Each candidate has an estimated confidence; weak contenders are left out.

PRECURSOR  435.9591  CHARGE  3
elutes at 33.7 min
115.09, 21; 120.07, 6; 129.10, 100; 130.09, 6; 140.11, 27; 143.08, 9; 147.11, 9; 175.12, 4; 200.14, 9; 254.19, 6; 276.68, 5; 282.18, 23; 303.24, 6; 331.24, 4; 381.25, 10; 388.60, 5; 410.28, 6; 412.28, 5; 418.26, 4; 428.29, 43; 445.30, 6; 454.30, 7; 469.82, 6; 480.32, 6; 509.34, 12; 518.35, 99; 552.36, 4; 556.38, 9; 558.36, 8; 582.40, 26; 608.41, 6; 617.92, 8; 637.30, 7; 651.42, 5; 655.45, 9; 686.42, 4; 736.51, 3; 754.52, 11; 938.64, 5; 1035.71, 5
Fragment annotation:
| m/z | ion |
|---|---|
| 147.11 | y1 +K |
| 331.24 | y2 +K[Propionyl] |
| 428.29 | y3 +P |
| 556.38 | y4 +K |
| 655.45 | y5 +V |
| 754.52 | y6 +V |
| 938.64 | y7 +K[Propionyl] |
| 469.82 | y7++ |
| 518.35 | y8++ +P |
| 582.40 | y9++ +K |
| 388.60 | y9+++ |
| 617.92 | y10++ +A |
| 412.28 | y10+++ |
| 143.08 | b2 +AA |
| 552.36 | b5 +KPK[Propionyl] |
| 276.68 | b5++ |
| 651.42 | b6 +V |
| 129.10 | y1-H2O |
| 130.09 | y1-NH3 |
| 410.28 | y3-H2O |
| 115.09 | a2 |
| 200.14 | int(AK) |
| 254.19 | int(PK[Propionyl]-CO) |
| 282.18 | int(PK[Propionyl]) |
| 381.25 | int(PK[Propionyl]V) |
| 480.32 | int(PK[Propionyl]VV) |
| 509.34 | int(KPK[Propionyl]V) |
| 608.41 | int(PK[Propionyl]VVK) |
ID: AAKPK[Propionyl]VVKPK[Propionyl]K - fairly confident
Modifications: propionylation on K5 and propionylation on K10
Monoisotopic mass: 1304.8544 Da
Precursor error: +0.8 ppm
Intensity explained: 85%
Bonds covered: 10 of 10
Protein: Histone H1.2 (H1-2, P16403)
Protein positions: 197-207
Species: Homo sapiens
Precursor neutral mass: 1304.855 Da

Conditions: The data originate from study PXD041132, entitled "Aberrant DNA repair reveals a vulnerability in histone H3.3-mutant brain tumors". Sampled organism(s): Homo sapiens. The sample: strain: U2OS; material: cells (histone gel bands from total extract). Proteolysis: trypsin. Instrument: Q Exactive HF; fragmentation: HCD.